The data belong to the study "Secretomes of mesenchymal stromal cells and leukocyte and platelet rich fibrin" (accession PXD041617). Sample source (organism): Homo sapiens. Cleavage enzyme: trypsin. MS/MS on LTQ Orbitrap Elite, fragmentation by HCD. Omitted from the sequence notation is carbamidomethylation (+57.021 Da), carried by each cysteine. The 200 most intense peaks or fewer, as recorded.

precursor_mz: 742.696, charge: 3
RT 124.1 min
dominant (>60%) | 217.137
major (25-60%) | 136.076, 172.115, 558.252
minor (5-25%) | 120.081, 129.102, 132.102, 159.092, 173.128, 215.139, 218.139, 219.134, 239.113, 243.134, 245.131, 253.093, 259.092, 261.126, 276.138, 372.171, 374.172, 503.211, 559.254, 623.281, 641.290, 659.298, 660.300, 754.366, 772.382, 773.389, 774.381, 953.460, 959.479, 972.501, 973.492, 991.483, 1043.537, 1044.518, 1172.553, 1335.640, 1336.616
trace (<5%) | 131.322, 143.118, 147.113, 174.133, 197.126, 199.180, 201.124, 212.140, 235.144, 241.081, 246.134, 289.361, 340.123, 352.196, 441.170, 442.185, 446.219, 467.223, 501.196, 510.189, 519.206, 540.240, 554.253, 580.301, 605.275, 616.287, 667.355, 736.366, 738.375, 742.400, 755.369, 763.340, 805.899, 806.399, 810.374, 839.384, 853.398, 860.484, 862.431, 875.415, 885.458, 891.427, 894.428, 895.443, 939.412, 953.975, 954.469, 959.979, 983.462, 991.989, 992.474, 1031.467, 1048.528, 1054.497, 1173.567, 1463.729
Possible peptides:
1. MLEEIM(ox)KYEASILTHDSSI: 0.99
Theoretical neutral mass: 2225.0596 Da
Matched intensity: 65%
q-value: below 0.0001
Protein match: Fibrinogen gamma chain (FGG, P02679)
Species: Homo sapiens
Precursor neutral mass: 2225.066 Da
Cleavage: one end was not made by the enzyme
Annotated peaks:
y1 132.102
y2 219.134
y5 558.252
y6 659.298
y7 772.382
y8 885.458
y9 972.501
y10 1043.537
y12 1335.640
y13 1463.729
y14^2 805.899
y15^2 862.431
y17^2 991.483
b2 245.131
b3 374.172
b4 503.211
b6 763.340
b7 891.427
b7^2 446.219
b8 1054.497
y2-18 201.124
y5-18 540.240
y6-18 641.290
y7-18 754.366
y17-64^2 959.479
b15-18^2 894.428
a2 217.137
internal LT 215.139
internal TH 239.113
internal EE-18 241.081
internal LE 243.134
internal HD 253.093
internal EE 259.092
internal IM(ox) 261.126
internal M(ox)K 276.138
internal HDS 340.123
internal LTH 352.196
internal THDS 441.170
internal LTHD 467.223
imm. Y 136.076
a2 M+1 218.139
b2 M+1 246.134
y5 M+1 559.254
y6 M+1 660.300
y7-18 M+1 755.369
y7 M+1 773.389
y14^2 M+1 806.399
y17-64^2 M+1 959.979
y17^2 M+1 991.989